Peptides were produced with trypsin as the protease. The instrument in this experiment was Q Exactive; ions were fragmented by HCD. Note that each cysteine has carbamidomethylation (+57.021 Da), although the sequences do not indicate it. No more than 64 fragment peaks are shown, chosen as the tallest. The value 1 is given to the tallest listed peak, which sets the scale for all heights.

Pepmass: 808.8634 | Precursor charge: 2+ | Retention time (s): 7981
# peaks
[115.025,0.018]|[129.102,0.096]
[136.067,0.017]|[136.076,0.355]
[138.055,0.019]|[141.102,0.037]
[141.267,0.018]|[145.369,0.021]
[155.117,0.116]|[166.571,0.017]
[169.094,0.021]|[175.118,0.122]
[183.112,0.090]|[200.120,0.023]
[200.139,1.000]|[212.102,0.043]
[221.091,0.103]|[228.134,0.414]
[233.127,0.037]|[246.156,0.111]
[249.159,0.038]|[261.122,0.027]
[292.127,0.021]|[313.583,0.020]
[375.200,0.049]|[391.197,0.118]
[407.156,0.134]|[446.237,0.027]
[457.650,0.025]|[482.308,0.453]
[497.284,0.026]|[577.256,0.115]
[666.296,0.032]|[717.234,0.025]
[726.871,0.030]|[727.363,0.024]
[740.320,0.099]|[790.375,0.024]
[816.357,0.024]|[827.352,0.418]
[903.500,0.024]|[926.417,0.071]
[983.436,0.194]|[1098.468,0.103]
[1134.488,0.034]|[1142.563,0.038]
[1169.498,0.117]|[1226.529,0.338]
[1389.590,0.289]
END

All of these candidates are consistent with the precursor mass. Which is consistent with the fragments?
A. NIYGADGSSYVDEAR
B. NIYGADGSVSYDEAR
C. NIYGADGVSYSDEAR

Pick C, NIYGADGVSYSDEAR.

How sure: 0.99
Fragment assignments: y1 +R at 175.118; y2 +A at 246.156; y3 +E at 375.200; y5 +SD at 577.256; y6 +Y at 740.320; y7 +S at 827.352; y8 +V at 926.417; y9 +G at 983.436; y10 +D at 1098.468; y11 +A at 1169.498; y12 +G at 1226.529; y13 +Y at 1389.590; b2 +NI at 228.134; b3 +Y at 391.197; b8 at 790.375; a2 at 200.139; internal YG at 221.091; internal YGA at 292.127; internal YGAD at 407.156; immonium Y at 136.076